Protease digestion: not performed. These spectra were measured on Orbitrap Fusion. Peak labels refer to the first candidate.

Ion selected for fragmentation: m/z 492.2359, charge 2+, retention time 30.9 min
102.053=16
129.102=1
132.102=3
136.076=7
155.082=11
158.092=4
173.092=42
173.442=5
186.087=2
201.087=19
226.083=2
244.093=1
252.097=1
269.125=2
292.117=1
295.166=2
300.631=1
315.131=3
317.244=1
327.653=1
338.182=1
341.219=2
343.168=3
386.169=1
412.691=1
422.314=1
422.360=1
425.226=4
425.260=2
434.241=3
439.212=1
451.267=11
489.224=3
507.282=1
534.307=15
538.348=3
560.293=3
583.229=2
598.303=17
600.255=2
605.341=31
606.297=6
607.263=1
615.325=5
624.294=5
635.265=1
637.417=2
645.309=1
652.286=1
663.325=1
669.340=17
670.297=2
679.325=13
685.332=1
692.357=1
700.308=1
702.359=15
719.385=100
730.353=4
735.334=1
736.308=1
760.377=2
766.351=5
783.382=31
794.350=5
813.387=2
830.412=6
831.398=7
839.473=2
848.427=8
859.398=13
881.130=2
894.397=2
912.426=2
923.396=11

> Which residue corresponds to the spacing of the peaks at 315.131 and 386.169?
The gap comes to 71.038. The residue that fits is alanine (A), residue mass 71.037.

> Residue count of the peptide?
8 residues in total.

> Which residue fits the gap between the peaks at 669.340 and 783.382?
The spacing of 114.042 matches asparagine (N), whose residue mass is 114.043.

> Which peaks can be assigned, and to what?
132.10 (y1 +I), 295.17 (y2 +Y), 451.27 (y3 +R), 598.30 (y4 +M(ox)), 669.34 (y5 +A), 783.38 (y6 +N), 912.43 (y7 +E), 201.09 (b2 +AE), 315.13 (b3 +N), 386.17 (b4 +A), 434.24 (y3-NH3), 534.31 (y4-CH4SO), 605.34 (y5-CH4SO), 719.39 (y6-CH4SO), 766.35 (y6-NH3), 848.43 (y7-CH4SO), 173.09 (a2), 489.22 (internal NAM(ox)R), 136.08 (immonium Y)

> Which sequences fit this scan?
- AENAM(ox)RYI 99%